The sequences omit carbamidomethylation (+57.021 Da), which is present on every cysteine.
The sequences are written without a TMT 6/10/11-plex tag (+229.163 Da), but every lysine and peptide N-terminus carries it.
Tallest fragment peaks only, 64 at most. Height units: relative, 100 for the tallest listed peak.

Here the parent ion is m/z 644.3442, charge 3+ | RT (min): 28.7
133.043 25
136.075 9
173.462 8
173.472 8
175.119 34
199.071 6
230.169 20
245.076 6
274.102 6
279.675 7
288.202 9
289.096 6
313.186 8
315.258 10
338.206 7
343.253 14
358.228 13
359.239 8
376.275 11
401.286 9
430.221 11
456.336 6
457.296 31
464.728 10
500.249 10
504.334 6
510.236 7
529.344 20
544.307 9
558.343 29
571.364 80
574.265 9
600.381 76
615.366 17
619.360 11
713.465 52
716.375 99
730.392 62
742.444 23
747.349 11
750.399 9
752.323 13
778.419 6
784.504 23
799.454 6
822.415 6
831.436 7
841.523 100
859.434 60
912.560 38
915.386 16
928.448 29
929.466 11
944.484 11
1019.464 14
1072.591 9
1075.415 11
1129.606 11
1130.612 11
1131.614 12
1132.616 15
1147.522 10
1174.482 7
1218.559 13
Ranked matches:
- QVTGDECAGAIAQLLR [0.99]
Modifications: only the fixed ones | Monoisotopic mass: 1930.0145 Da | Backbone bonds with an ion: 15 of 15 | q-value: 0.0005 | Protein: Translation initiation factor eIF2B subunit beta (CTHT_0063470, G0SEE6) | Protein's organism: Chaetomium thermophilum | Precursor neutral mass: 1930.011 Da
Identified fragments: 175.119: y1, 288.202: y2, 401.286: y3, 529.344: y4, 600.381: y5, 713.465: y6, 784.504: y7, 841.523: y8, 912.560: y9, 1072.591: y10, 358.228: b1, 457.296: b2, 558.343: b3, 615.366: b4, 730.392: b5, 859.434: b6, 1019.464: b7, 1147.522: b9, 1218.559: b10, 831.436: a6, 245.076: int(DE), 274.102: int(TGD), 289.096: int(CAG), 313.186: int(IAQ), 133.043: immonium C(cam), 230.169: whole tag
Likely also present: IIDPMELAR (2+), giving 359.239: y3, 456.336: b2, 571.364: b3, 716.375: y6, 799.454: b5, 944.484: y8

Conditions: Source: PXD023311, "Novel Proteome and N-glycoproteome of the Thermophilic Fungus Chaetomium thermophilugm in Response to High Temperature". Sample source (organism): Thermochaetoides thermophila. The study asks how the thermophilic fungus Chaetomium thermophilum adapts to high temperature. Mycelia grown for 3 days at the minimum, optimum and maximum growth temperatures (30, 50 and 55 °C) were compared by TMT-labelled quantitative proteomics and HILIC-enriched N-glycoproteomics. Recorded for this sample: strain: CGMCC 3.17990; material: mycelium; medium: CCM medium; time: 3 days growth; temperature: 30, 50 and 55 °C mixed in one TMT set; fraction: 5. Digestion of the proteins employed trypsin. Spectra were acquired by HCD fragmentation; the instrument was Q Exactive Plus.